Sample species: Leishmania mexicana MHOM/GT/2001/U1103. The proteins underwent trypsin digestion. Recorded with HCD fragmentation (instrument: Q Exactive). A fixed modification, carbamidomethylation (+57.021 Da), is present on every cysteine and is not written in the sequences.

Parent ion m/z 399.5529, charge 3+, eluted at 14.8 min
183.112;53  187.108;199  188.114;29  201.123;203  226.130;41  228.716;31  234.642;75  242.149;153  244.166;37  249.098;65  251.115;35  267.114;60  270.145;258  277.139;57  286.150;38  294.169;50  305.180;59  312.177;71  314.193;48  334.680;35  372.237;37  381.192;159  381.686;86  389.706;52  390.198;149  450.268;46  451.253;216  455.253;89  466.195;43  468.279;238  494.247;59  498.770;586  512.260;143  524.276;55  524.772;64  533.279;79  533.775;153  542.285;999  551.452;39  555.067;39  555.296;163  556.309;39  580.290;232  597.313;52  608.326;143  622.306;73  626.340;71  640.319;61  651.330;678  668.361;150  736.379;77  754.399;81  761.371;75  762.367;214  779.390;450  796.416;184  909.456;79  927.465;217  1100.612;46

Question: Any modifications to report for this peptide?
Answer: No reportable modification.

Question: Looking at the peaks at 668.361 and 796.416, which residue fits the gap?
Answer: Peak-to-peak difference 128.055; matches glutamine (Q), residue mass 128.059.

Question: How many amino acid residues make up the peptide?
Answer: Residues: 10.

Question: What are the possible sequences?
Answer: LSSLQAEHRR
Assignment confidence: fairly confident

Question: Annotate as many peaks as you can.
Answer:
ion	m/z
y3	468.279
y3(2+)	234.642
y5	668.361
y5(2+)	334.680
y6	796.416
y7(2+)	455.253
y8(2+)	498.770
y9(2+)	542.285
b2	201.123
y2-NH3	314.193
y3-H2O	450.268
y3-NH3	451.253
y3-NH3(2+)	226.130
y4-NH3	580.290
y5-NH3	651.330
y6-NH3	779.390
y6-H2O(2+)	389.706
y6-NH3(2+)	390.198
y9-H2O(2+)	533.279
y9-NH3(2+)	533.775
b2-H2O	183.112
b3-H2O	270.145
internal LQ	242.149
internal HR	294.169
internal AEHR	494.247

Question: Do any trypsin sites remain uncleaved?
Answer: 1 missed, following R9.